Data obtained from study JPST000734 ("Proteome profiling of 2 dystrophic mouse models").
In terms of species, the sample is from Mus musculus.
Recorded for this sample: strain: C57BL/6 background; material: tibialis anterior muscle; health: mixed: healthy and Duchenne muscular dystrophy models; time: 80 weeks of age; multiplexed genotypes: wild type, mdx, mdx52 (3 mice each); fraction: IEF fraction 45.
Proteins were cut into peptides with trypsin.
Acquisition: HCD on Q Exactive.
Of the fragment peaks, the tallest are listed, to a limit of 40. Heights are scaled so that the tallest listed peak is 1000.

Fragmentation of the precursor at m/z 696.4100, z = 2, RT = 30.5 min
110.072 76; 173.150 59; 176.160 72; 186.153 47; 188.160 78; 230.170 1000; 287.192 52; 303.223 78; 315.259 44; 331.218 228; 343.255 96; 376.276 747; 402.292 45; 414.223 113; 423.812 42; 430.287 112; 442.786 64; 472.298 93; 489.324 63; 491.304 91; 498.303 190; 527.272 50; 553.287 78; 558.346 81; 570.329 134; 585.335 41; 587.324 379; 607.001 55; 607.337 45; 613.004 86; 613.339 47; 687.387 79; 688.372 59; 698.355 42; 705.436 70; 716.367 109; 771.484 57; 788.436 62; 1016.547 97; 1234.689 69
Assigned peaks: 376.276 -> y1 | 491.304 -> y2 | 705.436 -> y4 | 331.218 -> b1 | 430.287 -> b2 | 558.346 -> b3 | 687.387 -> b4 | 788.436 -> b5 | 1016.547 -> b7 | 303.223 -> a1 | 402.292 -> a2 | 230.170 -> tag ion
Putative peptide: (+229.16)-TVQETIDK(+229.16) [99%]
Elemental formula: C55[13C]8H108N12[15N]2O20 | Mass error: -1.4 ppm | Cleavages seen: 7 of 7 | Protein's organism: Mus musculus | Measured neutral mass: 1390.805 Da